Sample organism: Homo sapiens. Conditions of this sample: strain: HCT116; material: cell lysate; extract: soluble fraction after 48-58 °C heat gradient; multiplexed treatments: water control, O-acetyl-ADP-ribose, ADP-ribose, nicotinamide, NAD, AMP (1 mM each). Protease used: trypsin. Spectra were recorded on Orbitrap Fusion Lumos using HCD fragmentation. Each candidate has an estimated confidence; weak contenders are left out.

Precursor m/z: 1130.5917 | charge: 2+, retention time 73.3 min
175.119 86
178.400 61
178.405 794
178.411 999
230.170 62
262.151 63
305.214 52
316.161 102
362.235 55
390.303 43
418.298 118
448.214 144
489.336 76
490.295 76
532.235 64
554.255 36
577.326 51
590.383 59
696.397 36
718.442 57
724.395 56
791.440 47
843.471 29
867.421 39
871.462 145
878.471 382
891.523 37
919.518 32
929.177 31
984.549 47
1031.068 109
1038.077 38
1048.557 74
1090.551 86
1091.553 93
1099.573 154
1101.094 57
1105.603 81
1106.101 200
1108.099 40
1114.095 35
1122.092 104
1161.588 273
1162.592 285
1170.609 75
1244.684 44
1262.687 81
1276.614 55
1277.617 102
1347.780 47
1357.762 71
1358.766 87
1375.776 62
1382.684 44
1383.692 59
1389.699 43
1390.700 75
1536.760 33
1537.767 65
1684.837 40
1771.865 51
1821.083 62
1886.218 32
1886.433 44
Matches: {"(tmtpro)-GQSFFIDAPDSPATLAYR": "90%"}
Mods: a TMTpro tag on the N-terminus
Formula: C97[13C]7H155N23[15N]2O31
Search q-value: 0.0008
Protein match: Cytosolic Fe-S cluster assembly factor NUBP1 (NUBP1, P53384)
Taxon: Homo sapiens
Ions assigned: y1 at 175.119, intact tag at 305.214, b1 at 362.235, b2 at 490.295, b3 at 577.326, a4 at 696.397, b4 at 724.395, y7 at 791.440, a5 at 843.471, b5 at 871.462, y8 at 878.471, b6 at 984.549, y10 at 1090.551, y10 iso1 at 1091.553, b7 at 1099.573, y11 at 1161.588, y11 iso1 at 1162.592, b8 at 1170.609, y12 at 1276.614, b10 at 1382.684, b10 iso1 at 1383.692, y13 at 1389.699, y14 at 1536.760